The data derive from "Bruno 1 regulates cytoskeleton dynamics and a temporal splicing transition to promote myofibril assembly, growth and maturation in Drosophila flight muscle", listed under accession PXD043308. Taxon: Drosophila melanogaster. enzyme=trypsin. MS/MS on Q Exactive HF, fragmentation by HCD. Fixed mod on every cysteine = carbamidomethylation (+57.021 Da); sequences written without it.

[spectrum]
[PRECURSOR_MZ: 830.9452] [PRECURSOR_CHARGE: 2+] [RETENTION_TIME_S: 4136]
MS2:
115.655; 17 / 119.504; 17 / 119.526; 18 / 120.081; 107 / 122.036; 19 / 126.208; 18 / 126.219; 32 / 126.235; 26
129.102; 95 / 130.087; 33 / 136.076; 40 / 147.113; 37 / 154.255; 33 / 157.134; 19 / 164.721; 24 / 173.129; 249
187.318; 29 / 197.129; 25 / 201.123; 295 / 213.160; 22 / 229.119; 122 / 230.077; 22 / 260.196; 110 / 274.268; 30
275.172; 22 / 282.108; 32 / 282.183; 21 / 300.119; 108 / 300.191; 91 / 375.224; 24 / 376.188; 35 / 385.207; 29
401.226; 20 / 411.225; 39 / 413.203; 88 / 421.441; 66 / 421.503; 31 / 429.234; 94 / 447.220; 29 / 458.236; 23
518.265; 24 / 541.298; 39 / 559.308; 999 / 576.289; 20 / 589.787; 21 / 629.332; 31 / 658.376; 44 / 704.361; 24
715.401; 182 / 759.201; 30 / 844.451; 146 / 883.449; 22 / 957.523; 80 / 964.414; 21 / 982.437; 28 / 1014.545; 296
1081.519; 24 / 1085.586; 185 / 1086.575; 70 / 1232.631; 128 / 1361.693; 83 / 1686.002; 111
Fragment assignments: [(120.081, "imm F"), (129.102, "y1-H2O"), (130.087, "y1-NH3"), (147.113, "y1"), (173.129, "a2"), (197.129, "VP internal"), (201.123, "b2"), (213.160, "LV internal"), (229.119, "VE internal"), (260.196, "y2"), (282.108, "PSD-H2O internal"), (282.183, "b3-H2O"), (300.119, "PSD internal"), (300.191, "b3"), (375.224, "y3"), (376.188, "VEF internal"), (411.225, "b4-H2O"), (413.203, "PSDL internal"), (429.234, "b4"), (447.220, "VEFA internal"), (541.298, "y5-H2O"), (559.308, "y5"), (629.332, "b6-H2O"), (658.376, "y6"), (704.361, "b7"), (715.401, "y7"), (957.523, "y9"), (1014.545, "y10"), (1085.586, "y11"), (1361.693, "y13")]
Peptide call: SLVEFAGLEGVPSDLK [very high]
Theoretical neutral mass: 1659.8720 Da
Error: +2.3 ppm
Intensity explained: 75%
Bond coverage: 12 of 15
Taxon: Drosophila melanogaster
Order not fixed by the main ion series: S1-L2, L8-E9, P12-S13